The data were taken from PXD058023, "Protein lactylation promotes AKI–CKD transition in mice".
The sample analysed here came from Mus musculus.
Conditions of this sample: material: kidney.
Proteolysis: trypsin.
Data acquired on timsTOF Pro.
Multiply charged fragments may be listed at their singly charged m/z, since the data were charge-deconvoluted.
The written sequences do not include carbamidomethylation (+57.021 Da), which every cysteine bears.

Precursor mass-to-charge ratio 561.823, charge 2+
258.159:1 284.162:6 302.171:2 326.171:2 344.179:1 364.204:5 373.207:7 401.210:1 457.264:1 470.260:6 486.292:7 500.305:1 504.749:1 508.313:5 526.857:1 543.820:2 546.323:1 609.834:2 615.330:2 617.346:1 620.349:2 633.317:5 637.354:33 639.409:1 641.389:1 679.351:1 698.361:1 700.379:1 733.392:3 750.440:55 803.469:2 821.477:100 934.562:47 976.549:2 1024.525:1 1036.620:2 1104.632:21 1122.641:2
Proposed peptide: STIAIEK(hib)FK
Certainty: 80%
Other candidates: STIAIEKFK(hib) (5%)
Localization is not certain.
Annotation, taking the likeliest candidate: 284.162: b3-H2O | 302.171: b3 | 326.171: internal EK(hib)-H2O | 344.179: internal EK(hib) | 373.207: b4 | 457.264: internal IEK(hib) | 486.292: b5 | 508.313: y3 | 615.330: b6 | 637.354: y4 | 750.440: y5 | 803.469: y6-H2O | 821.477: y6 | 934.562: y7 | 1122.641: p